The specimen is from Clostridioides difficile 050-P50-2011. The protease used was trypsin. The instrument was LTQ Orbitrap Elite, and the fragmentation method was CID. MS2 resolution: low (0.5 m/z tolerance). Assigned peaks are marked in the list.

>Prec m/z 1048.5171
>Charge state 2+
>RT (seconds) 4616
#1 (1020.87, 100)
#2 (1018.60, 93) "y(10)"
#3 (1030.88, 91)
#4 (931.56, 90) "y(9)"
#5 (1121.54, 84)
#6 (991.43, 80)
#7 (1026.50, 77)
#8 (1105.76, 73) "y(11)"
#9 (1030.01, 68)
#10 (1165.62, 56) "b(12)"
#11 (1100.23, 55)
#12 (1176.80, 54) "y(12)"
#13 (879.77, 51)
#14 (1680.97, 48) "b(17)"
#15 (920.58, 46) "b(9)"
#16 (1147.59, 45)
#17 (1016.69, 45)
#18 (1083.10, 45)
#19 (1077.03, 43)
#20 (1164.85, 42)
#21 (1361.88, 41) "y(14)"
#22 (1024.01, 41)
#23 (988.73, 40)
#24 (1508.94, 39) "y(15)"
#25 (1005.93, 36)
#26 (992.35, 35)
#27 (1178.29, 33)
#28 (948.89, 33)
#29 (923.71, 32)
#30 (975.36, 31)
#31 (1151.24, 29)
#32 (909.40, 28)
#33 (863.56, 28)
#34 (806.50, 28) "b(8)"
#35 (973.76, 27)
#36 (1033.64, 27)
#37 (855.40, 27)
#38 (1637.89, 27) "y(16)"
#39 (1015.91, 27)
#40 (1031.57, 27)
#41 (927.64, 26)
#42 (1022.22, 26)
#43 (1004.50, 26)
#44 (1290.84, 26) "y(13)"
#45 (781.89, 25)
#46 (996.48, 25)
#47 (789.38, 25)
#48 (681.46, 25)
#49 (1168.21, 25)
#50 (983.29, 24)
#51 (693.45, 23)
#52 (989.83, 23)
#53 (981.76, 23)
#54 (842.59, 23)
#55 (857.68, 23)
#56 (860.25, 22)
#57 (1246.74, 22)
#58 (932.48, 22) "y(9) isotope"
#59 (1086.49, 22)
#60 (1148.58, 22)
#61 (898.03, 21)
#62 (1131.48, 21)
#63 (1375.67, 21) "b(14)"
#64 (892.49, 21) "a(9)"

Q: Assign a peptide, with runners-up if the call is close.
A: {"TGNVSEFANASSPLTGFLGNL": 0.99}

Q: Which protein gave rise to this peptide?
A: Thiazole synthase (thiG, Q186R1), residues 236 to 256.

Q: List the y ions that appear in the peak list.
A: y9, y10, y11, y12, y13, y14, y15 and y16.